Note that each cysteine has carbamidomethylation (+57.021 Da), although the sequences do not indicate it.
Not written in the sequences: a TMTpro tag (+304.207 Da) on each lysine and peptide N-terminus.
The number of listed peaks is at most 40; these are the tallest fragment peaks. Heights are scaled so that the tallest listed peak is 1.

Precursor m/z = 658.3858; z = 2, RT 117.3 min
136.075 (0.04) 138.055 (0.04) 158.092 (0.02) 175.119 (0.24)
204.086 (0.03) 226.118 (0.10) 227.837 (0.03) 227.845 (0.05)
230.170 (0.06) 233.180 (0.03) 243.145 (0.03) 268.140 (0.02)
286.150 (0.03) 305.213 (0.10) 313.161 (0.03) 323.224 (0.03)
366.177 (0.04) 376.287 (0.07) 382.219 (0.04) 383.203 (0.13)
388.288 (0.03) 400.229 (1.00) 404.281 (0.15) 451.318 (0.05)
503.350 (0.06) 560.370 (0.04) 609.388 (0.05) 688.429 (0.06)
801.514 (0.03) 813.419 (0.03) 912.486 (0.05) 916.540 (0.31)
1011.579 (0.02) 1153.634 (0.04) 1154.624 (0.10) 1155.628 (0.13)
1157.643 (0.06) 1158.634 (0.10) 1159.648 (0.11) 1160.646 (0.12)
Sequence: VVGQLDPQR
ID confidence: almost certain
Chemical formula: C51[13C]7H99N15[15N]2O17
Theoretical neutral mass: 1314.7580 Da
Mass error: -0.8 ppm
From protein: Glutaminyl-peptide cyclotransferase-like protein (QPCTL, Q9NXS2)
Neutral mass: 1314.757 Da
Residues the ladder does not order: P7-Q8
Annotated peaks: 175.119 -> y(1), 400.229 -> y(3), 813.419 -> y(7), 912.486 -> y(8), 404.281 -> b(1), 503.350 -> b(2), 560.370 -> b(3), 688.429 -> b(4), 801.514 -> b(5), 916.540 -> b(6), 158.092 -> y(1)-NH3, 286.150 -> y(2)-NH3, 382.219 -> y(3)-H2O, 383.203 -> y(3)-NH3, 376.287 -> a(1), 226.118 -> int PQ, 305.213 -> intact tag

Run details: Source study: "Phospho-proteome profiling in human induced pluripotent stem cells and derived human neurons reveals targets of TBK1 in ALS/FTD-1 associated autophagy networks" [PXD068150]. Taxonomy: Homo sapiens. The study identifies TBK1 phosphorylation targets linked to ALS/FTD by comparing isogenic induced pluripotent stem cell lines with different TBK1 genotypes, both as proliferating stem cells and as induced excitatory neurons. Samples were multiplexed with TMTpro 18-plex labels and analysed by phosphoproteomics normalised to protein abundance. Conditions of this sample: method: TMTpro 18-plex, Orbitrap HCD MS2. The peptides result from digestion with trypsin. Note that fragmentation was by HCD.